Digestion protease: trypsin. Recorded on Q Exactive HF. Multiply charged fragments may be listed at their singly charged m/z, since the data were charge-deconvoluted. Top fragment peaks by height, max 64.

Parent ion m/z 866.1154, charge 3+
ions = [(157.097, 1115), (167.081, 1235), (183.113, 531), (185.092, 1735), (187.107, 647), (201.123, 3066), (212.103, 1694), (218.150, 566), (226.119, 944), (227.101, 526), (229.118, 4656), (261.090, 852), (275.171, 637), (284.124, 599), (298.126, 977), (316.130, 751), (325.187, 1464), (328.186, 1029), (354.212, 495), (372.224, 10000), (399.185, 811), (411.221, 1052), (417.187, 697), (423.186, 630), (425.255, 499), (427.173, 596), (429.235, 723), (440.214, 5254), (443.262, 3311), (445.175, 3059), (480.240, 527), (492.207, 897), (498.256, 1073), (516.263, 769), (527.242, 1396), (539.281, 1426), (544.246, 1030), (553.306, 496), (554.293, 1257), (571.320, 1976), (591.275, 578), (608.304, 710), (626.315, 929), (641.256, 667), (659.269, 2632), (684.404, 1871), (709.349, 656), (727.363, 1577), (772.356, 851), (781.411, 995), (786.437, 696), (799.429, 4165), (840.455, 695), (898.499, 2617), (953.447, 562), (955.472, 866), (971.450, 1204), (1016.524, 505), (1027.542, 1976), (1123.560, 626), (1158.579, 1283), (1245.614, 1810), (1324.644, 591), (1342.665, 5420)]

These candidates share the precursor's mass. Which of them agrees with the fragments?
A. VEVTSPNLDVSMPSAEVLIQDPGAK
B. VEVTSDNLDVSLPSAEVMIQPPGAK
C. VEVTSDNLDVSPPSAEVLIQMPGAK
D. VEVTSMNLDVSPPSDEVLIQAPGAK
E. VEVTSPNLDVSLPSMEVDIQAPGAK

Option E: VEVTSPNLDVSLPSMEVDIQAPGAK. Count the b and y ions that match: 10 for A, 7 for B, 7 for C, 10 for D and 18 for E.

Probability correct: 0.90
Fragment matches: 157.097 (SP-CO internal), 167.081 (SP-H2O internal), 185.092 (SP internal), 187.107 (VS internal), 201.123 (a2), 212.103 (PN internal), 218.150 (y2), 226.119 (APG internal), 229.118 (b2), 261.090 (ME internal), 275.171 (y3), 316.130 (PSM internal), 325.187 (PNL internal), 328.186 (b3), 354.212 (y4-H2O), 372.224 (y4), 411.221 (b4-H2O), 429.235 (b4), 440.214 (PNLD internal), 443.262 (y5), 445.175 (PSME internal), 498.256 (b5-H2O), 516.263 (b5), 539.281 (PNLDV internal), 544.246 (PSMEV internal), 554.293 (y6-NH3), 571.320 (y6), 626.315 (PNLDVS internal), 659.269 (PSMEVD internal), 684.404 (y7), 709.349 (b7-H2O), 727.363 (b7), 799.429 (y8), 898.499 (y9), 955.472 (b9), 1027.542 (y10), 1123.560 (b11-H2O), 1158.579 (y11), 1245.614 (y12), 1324.644 (y13-H2O), 1342.665 (y13)